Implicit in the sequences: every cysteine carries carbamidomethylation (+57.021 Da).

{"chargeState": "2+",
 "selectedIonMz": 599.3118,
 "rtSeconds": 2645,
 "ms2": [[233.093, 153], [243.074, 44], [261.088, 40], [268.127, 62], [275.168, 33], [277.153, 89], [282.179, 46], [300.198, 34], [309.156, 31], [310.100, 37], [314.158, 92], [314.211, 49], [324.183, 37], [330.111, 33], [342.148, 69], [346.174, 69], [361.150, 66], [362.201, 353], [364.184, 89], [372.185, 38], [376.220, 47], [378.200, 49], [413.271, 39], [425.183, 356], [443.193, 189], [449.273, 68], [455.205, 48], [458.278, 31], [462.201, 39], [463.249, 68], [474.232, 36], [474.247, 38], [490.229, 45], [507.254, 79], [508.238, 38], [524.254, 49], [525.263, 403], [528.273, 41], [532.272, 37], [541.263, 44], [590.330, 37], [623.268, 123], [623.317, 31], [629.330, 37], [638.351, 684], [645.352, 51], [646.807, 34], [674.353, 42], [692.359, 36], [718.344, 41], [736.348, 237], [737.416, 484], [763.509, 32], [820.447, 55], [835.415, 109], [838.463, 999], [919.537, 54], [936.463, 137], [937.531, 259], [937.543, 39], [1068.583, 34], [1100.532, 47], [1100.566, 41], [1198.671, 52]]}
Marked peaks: 275.168 -> y2, 362.201 -> y3, 525.263 -> y4, 638.351 -> y5, 737.416 -> y6, 838.463 -> y7, 937.531 -> y8, 1068.583 -> y9, 261.088 -> b2, 507.254 -> y4-H2O, 508.238 -> y4-NH3, 820.447 -> y7-H2O, 342.148 -> b3-H2O, 443.193 -> b4-H2O, 233.093 -> a2, 277.153 -> LY internal, 376.220 -> VLY internal, 413.271 -> VTVL internal
Rank 1: EMVTVLYSQK
How sure: 0.99
Modifications: none | Molecular formula: C53H88N12O17S | Theoretical neutral mass: 1196.6111 Da | Precursor error: -1.7 ppm | Share of listed intensity explained: 59% | Cleavages seen: 8 of 9
Probable second peptide in the scan: VYTVIEESMK, 2+, precursor 599.80. Ions: 364.184 -> b3, 463.249 -> b4, 623.268 -> y5, 736.348 -> y6, 835.415 -> y7, 936.463 -> y8

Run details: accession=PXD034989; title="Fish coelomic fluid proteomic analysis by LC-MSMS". Digestion: trypsin. The data come from timsTOF Pro.